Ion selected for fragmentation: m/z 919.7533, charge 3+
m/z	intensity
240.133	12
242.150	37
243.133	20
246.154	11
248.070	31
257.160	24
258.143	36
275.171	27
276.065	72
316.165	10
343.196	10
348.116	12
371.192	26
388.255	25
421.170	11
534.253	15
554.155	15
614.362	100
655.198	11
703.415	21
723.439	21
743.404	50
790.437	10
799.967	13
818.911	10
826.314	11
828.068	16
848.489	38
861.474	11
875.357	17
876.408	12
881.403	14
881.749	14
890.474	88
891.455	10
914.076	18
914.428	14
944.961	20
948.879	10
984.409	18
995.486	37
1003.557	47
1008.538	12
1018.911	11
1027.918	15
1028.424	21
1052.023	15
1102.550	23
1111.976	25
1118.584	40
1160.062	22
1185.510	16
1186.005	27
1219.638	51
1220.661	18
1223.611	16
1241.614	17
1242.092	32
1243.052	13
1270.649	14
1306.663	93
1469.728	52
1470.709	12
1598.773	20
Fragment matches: [(275.171, "y2"), (388.255, "y3"), (703.415, "y6"), (790.437, "y7"), (861.474, "y8"), (1008.538, "y9"), (818.911, "y14²⁺"), (944.961, "y16²⁺"), (995.486, "y17²⁺"), (1052.023, "y18²⁺"), (1102.550, "y19²⁺"), (1160.062, "y20²⁺"), (1241.614, "y21²⁺"), (828.068, "y21³⁺"), (276.065, "b2"), (554.155, "b4"), (655.198, "b5"), (875.357, "b14²⁺"), (948.879, "b15²⁺"), (984.409, "b16²⁺"), (1027.918, "b17²⁺"), (1111.976, "b19²⁺"), (1185.510, "b20²⁺"), (257.160, "y2-H2O"), (258.143, "y2-NH3"), (1018.911, "b17-H2O²⁺"), (248.070, "a2"), (914.076, "parent-NH3³⁺"), (316.165, "internal PAF"), (1028.424, "b17²⁺ M+1"), (1186.005, "b20²⁺ M+1")]
Sequences that fit: {"N(+0.98)C(+57.02)YDTLTHDEERDVFASPAFLQK": 0.99}
Mods: deamidation on N1 and carbamidomethylation on C2
Elemental formula: C120H177N31O42S
Backbone bonds with an ion: 14 of 22
From protein: 3-hydroxyacyl-CoA dehydrogenase (MXAN_5136, Q1D233)
Residues: 263-285
Neutral mass: 2756.238 Da
Stretches of unproven order: N1-C2, H8-D9, E10-V14, P18-A19, Q22-K23

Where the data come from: The sample was prepared from Myxococcus xanthus DK 1622. Experimental condition: strain: DK1622 derivative. Proteolytic enzyme: trypsin. Analysis was carried out on Q Exactive.